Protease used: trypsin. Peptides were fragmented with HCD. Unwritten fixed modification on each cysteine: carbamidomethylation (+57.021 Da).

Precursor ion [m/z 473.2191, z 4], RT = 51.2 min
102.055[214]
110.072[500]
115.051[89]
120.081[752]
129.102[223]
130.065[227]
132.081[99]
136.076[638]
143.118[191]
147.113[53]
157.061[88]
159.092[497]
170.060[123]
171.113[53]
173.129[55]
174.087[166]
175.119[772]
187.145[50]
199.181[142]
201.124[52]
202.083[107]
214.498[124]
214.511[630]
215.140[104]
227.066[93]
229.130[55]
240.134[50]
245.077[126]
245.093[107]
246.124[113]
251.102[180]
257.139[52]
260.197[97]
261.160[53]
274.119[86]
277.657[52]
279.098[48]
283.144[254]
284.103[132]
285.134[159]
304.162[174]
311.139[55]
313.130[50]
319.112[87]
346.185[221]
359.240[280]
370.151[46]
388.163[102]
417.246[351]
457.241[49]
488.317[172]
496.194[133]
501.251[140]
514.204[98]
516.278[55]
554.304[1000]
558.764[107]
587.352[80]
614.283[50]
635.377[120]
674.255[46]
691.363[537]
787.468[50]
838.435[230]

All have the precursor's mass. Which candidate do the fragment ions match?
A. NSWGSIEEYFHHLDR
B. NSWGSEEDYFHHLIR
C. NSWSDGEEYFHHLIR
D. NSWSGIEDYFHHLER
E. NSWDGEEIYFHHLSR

D
b and y ions matched: 4 for A, 3 for B, 3 for C, 12 for D and 3 for E.

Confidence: 0.99
Marked peaks: y4 = 554.304, y1 = 175.119, immonium F = 120.081, immonium Y = 136.076, y5 = 691.363, immonium H = 110.072, immonium W = 159.092, y3 = 417.246, int YF-CO = 283.144, y6 = 838.435, y5 2+ = 346.185, immonium E = 102.055, int GI-CO = 143.118, int DY-CO = 251.102, y2 = 304.162, a2 = 174.087, int FH = 285.134, y7 2+ = 501.251, int ED = 245.077, int SW-CO = 246.124, y8 2+ = 558.764, b2 = 202.083, b3 = 388.163, b5-H2O = 514.204, int ED-H2O = 227.066, int SW = 274.119, int YF = 311.139, int GI = 171.113, int FH-CO = 257.139, y4 2+ = 277.657, y9-H2O 2+ = 614.283, int DY = 279.098, b3-H2O = 370.151